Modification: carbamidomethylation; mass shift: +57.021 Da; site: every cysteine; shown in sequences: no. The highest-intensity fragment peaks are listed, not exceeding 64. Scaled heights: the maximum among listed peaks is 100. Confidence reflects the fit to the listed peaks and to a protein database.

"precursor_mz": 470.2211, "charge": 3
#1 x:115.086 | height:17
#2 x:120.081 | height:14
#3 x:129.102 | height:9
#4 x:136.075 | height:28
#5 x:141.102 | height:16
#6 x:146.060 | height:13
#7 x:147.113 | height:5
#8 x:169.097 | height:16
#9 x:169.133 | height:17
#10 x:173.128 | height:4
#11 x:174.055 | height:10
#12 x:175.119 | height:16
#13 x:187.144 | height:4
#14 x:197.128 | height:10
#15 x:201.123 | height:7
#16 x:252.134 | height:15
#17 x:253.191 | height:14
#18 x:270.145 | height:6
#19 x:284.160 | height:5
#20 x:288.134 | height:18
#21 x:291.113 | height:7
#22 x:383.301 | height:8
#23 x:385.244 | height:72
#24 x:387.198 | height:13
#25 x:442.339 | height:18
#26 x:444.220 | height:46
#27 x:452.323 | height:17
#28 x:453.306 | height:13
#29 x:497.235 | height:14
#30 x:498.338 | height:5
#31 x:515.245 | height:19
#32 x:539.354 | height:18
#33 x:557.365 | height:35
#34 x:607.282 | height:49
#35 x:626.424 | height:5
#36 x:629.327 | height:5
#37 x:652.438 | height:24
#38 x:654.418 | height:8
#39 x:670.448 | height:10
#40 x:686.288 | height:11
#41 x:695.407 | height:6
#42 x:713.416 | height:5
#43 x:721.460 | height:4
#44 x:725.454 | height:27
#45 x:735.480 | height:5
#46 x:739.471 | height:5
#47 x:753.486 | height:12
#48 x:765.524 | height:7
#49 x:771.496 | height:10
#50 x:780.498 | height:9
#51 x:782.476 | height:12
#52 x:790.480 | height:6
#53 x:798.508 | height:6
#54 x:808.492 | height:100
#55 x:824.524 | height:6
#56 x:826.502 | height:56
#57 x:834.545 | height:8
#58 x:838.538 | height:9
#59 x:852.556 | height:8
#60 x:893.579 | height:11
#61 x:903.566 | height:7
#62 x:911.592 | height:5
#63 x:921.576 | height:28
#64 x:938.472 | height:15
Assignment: TVSSGSPWYGPDR
ID confidence: 90%
Modified residues: none | Calculated mass: 1407.6419 Da | Matched intensity: 17% | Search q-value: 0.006 | Precursor neutral mass: 1407.641 Da | Order taken from the database: T1-V2, S3-W8, P11-D12
Annotated peaks: 136.075 immonium Y | 173.128 a2 | 175.119 y1 | 201.123 b2 | 270.145 b3-H2O | 387.198 y3 | 444.220 y4 | 607.282 y5

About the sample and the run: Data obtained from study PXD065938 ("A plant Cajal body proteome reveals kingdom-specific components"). The specimen is from Nicotiana benthamiana. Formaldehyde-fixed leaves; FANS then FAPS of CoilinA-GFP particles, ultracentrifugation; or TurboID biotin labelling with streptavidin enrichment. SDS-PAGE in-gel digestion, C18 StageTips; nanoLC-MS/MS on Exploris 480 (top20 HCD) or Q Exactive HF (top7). Sample conditions: material: leaf nuclear fractions and isolated Cajal bodies; extract: fluorescence-activated sorted nuclei and particles, crosslink reversed; method: label-free, Orbitrap Exploris 480, top20 HCD; pooled peak list. Protease: trypsin. Where isotope peaks gave a fragment's charge, it was converted to its singly charged m/z.